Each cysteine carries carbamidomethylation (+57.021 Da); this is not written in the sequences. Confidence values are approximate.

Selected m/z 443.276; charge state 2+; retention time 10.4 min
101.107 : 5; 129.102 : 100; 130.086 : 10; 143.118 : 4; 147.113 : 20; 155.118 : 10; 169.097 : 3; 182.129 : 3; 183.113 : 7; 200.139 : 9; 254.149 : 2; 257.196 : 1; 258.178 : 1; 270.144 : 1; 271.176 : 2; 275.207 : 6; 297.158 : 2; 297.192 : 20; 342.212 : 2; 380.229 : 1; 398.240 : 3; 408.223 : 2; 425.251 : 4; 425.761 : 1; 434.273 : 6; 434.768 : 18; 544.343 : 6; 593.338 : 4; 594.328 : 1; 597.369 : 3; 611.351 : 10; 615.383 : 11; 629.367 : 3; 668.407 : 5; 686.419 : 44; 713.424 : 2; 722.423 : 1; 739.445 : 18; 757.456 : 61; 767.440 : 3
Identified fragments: 147.113 is y1+ +K, 275.207 is y2+ +K, 544.343 is y5+ +TPA, 615.383 is y6+ +A, 686.419 is y7+ +A, 757.456 is y8+ +A, 200.139 is b2+ +KA, 271.176 is b3+ +A, 342.212 is b4+ +A, 611.351 is b7+ +TPA, 739.445 is b8+ +K, 129.102 is y1-H2O+, 130.086 is y1-NH3+, 257.196 is y2-H2O+, 258.178 is y2-NH3+, 597.369 is y6-H2O+, 668.407 is y7-H2O+, 182.129 is b2-H2O+, 183.113 is b2-NH3+, 254.149 is b3-NH3+, 425.251 is b5-H2O+, 593.338 is b7-H2O+, 594.328 is b7-NH3+, 722.423 is b8-NH3+, 101.107 is a1+, 434.273 is p-H2O++, 434.768 is p-NH3++, 169.097 is int PA, 270.144 is int ATP, 297.192 is int PAK, 398.240 is int TPAK
Hits:
1) KAAATPAKK [90%]
Formula: C39H72N12O11 | Theoretical neutral mass: 884.5444 Da | Share of listed intensity explained: 94% | Source protein: Nucleolin (NCL, P19338) | Protein positions: 88-96 | Protein's organism: Homo sapiens | Precursor neutral mass: 884.537 Da | Order taken from the database: T5-A7

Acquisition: Source organism: Homo sapiens. Proteins were digested with trypsin. Peptides were fragmented with HCD.